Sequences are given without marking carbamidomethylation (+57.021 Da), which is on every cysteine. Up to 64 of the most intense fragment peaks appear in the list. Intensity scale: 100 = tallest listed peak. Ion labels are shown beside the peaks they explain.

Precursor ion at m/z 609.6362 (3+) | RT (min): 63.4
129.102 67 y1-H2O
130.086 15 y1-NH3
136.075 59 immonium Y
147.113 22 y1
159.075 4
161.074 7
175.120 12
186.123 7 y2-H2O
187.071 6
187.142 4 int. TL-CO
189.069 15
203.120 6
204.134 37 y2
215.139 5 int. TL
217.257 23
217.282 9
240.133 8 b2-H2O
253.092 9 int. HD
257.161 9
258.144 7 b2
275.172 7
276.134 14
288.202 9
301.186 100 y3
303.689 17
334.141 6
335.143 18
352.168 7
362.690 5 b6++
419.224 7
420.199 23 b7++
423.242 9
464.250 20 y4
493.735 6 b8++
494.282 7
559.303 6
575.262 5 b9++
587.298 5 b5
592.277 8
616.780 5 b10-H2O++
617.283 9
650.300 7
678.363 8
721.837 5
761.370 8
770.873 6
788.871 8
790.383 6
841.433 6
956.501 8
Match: KEDTLHDFYTLYPGK, firm, 99%
Theoretical neutral mass: 1825.8887 Da | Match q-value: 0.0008 | Protein match: Alpha-1,4 glucan phosphorylase (IGS65_001035, A0AAX1K3M9) | Protein's organism: Streptococcus mutans | Neutral mass: 1825.887 Da

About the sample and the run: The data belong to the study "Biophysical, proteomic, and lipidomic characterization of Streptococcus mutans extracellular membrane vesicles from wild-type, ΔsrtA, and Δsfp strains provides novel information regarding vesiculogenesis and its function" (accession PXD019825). The analysed material came from Streptococcus mutans serotype C. The protein sample was treated with trypsin for digestion. Mass spectrometer: Q Exactive HF.